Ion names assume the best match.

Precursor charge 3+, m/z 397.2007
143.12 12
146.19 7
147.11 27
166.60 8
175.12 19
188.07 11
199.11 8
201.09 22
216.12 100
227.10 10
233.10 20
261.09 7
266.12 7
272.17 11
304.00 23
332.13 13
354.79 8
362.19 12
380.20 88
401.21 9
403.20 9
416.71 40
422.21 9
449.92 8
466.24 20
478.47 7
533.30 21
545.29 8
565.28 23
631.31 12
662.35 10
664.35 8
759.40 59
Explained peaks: 147.11 [y(1)]; 233.10 [a(2)]; 261.09 [b(2)]; 332.13 [b(3)]; 380.20 [y(6)²⁺]; 533.30 [y(4)]; 662.35 [y(5)]; 759.40 [y(6)]
Peptide call: MEAVPETERK
Match confidence: near certain
Modified residues: none
Monoisotopic mass: 1188.5809 Da
Explained intensity: 37%
Cleavages seen: 6 of 9
From protein: (E3-independent) E2 ubiquitin-conjugating enzyme (UBE2O, F1N3I3)
Position in protein: 878-887
Protein's organism: Bos taurus

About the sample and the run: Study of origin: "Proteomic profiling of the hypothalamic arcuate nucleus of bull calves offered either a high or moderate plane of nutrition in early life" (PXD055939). The sample originates from Bos taurus. Sample conditions: material: hypothalamic arcuate nucleus. Proteins were subjected to digestion with trypsin. Setup: Q Exactive HF, HCD.